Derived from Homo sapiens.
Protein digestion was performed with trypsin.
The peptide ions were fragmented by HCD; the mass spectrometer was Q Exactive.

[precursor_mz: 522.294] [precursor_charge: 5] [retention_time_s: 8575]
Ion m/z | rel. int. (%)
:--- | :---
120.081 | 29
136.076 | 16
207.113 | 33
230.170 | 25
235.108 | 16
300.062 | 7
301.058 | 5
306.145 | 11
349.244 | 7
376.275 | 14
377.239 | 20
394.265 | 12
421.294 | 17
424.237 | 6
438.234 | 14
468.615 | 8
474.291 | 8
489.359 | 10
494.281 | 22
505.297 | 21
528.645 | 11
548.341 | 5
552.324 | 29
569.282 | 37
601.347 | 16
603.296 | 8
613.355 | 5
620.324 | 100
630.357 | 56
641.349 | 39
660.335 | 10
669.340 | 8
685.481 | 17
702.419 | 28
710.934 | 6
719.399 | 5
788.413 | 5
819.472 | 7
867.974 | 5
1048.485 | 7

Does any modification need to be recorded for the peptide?
Yes. To report: a TMT 6/10/11-plex tag on the N-terminus and a TMT 6/10/11-plex tag on K18.

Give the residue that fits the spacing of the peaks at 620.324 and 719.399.
Taking the difference yields 99.075, in agreement with valine (V), residue mass 99.068.

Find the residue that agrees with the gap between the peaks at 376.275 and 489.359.
The residue matching the gap of 113.084 is leucine or isoleucine (L/I), residue mass 113.084.

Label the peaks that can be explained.
620.324 = b(3), 630.357 = y(14)^3, 207.113 = int SF-28, 552.324 = y(12)^3, 120.081 = F immonium, 702.419 = y(10)-17^2, 230.170 = cleaved tag, 505.297 = b(2), 377.239 = b(1), 421.294 = y(5)^2, 685.481 = y(4), 601.347 = y(13)^3, 136.076 = Y immonium, 235.108 = int SF, 376.275 = y(1), 306.145 = int SFA, 528.645 = y(11)^3, 489.359 = y(2), 474.291 = y(10)^3, 603.296 = b(3)-17, 819.472 = y(12)-17^2, 349.244 = a(1), 710.934 = y(10)^2, 719.399 = b(4), 788.413 = b(5)-18

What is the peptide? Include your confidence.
{"(+229.16)-FQDVSFAYPNRPDRPVLK(+229.16)": "99%"}

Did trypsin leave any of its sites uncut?
No missed sites.

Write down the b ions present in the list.
b1, b2, b3 and b4.

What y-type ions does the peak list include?
y1, y2, y4, y5, y10, y11, y12, y13 and y14.

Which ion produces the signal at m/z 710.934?
The m/z 710.934 peak is y(10)^2, meaning the last 10 residues (PNRPDRPVLK), charge 2+.